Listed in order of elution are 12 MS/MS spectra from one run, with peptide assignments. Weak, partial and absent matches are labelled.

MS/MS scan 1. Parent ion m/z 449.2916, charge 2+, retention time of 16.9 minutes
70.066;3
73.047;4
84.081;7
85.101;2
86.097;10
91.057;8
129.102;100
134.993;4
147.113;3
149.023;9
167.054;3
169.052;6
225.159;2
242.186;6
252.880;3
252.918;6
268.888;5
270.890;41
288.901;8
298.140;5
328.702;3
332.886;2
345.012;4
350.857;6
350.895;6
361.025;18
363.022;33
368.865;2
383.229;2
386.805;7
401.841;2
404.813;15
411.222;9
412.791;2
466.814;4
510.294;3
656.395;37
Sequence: no reliable match

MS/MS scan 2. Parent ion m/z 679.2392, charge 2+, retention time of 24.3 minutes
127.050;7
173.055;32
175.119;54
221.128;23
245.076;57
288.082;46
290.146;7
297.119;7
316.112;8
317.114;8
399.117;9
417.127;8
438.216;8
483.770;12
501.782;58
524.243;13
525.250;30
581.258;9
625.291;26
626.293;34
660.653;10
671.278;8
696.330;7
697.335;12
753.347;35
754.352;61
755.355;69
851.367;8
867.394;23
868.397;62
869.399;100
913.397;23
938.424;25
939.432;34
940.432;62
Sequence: no peptide assigned

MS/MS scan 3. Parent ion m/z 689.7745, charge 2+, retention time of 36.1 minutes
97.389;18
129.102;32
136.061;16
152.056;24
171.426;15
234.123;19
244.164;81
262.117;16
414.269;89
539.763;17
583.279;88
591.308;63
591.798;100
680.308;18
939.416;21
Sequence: not identified

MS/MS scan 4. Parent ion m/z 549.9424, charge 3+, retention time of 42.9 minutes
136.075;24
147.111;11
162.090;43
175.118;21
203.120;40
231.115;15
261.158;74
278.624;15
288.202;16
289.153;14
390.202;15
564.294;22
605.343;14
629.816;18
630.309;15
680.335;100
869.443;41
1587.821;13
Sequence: no reliable match

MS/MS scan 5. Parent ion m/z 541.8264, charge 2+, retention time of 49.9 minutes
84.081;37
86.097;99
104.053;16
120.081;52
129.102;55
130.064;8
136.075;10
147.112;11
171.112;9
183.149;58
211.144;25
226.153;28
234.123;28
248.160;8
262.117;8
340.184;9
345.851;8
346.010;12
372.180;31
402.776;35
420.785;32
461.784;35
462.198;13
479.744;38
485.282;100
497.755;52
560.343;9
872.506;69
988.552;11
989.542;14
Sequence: unknown

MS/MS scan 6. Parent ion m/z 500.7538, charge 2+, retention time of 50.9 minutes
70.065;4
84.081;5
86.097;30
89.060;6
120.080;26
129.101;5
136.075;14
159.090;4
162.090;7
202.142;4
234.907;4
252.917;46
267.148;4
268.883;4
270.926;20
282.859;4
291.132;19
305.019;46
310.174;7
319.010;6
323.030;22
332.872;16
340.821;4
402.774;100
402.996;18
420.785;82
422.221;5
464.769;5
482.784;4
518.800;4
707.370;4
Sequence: no peptide assigned

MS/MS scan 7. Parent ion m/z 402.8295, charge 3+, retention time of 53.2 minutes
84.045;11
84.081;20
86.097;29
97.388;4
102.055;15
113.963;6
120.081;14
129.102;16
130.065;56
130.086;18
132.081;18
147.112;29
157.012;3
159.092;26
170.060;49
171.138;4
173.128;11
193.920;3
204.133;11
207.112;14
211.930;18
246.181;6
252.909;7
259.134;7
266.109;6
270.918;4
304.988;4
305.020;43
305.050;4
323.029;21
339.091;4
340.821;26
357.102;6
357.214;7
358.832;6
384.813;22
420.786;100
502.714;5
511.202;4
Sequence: unassigned

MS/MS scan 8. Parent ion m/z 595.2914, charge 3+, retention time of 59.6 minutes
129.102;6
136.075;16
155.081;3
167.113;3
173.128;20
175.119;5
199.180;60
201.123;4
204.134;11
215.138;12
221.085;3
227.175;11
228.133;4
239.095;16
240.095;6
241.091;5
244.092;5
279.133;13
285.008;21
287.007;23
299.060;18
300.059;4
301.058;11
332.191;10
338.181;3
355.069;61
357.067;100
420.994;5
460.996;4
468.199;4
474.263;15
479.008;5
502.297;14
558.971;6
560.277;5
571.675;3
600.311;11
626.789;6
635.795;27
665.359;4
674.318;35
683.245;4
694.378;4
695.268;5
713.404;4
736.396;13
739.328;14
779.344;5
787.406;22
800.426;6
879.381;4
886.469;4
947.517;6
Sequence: none found

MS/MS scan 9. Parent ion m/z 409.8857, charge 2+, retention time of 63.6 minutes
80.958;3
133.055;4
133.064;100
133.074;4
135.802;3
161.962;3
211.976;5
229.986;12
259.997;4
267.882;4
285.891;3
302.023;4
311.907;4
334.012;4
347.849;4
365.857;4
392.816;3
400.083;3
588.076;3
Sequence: none found

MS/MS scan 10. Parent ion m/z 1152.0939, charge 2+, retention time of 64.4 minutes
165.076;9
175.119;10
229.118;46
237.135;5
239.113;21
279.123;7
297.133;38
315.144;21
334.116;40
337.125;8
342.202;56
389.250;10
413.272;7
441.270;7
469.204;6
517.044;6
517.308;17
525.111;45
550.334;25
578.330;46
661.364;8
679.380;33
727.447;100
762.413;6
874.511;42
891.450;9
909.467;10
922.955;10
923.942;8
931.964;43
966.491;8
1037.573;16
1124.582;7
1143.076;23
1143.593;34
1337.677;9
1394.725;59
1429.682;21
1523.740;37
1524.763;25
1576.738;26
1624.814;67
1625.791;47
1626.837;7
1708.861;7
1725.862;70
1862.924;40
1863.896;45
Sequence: VELVHTTEGWNYFPIQTLR
Posterior probability: 99%
Next best: none found
Annotation: 175.119: y1+; 229.118: b2+; 237.135: internal VH; 239.113: internal HT; 342.202: b3+; 389.250: y3+; 413.272: a4+; 441.270: b4+; 469.204: internal HTTE; 517.308: y4+; 550.334: a5+; 578.330: b5+; 661.364: b6-H2O+; 679.380: b6+; 727.447: y6+; 762.413: b7-H2O+; 874.511: y7+; 891.450: b8-H2O+; 909.467: b8+; 922.955: y15-H2O++; 931.964: y15++; 966.491: b9+; 1037.573: y8+; 1143.076: precursor-H2O++; 1143.593: precursor-NH3++; 1394.725: y11+; 1429.682: b12+; 1576.738: b13+; 1624.814: y13+; 1725.862: y14+; 1862.924: y15+

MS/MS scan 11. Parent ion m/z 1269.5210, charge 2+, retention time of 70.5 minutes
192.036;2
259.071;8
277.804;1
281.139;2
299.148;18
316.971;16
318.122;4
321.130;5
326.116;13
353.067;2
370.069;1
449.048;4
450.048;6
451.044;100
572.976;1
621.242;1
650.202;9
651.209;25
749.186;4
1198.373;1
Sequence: no reliable match

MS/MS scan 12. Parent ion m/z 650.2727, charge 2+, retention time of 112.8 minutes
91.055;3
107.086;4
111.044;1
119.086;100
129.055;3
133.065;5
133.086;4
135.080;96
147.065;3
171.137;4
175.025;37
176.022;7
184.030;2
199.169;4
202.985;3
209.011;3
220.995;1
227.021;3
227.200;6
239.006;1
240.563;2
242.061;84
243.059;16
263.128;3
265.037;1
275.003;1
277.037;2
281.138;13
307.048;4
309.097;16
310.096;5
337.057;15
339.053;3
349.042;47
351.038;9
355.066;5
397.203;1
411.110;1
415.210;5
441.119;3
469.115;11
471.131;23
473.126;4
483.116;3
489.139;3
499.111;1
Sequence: no peptide assigned

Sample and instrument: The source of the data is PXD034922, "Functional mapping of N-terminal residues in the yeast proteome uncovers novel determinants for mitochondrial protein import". The specimen is from Saccharomyces cerevisiae. The study tests whether N-terminal acetyltransferases NatA, NatB and NatC bind translating ribosomes that make specific sets of proteins, especially mitochondrial precursors for NatC. Protein A-tagged catalytic subunits (Ard1p, Nat3p, Mak3p) were immunoprecipitated by selective translating ribosome affinity purification, with an untagged strain as control. Co-purified proteins were identified by label-free LC-MS/MS in two independent experiments. Experimental condition: strain: BY4741; material: cells; genotype: MAK3-protein A tagged; treatment: bait Mak3p (NatC); extract: IgG affinity purification of translating ribosomes (sel-TRAP). Proteins were digested with trypsin. The measurements used Q Exactive as the mass spectrometer and HCD for fragmentation.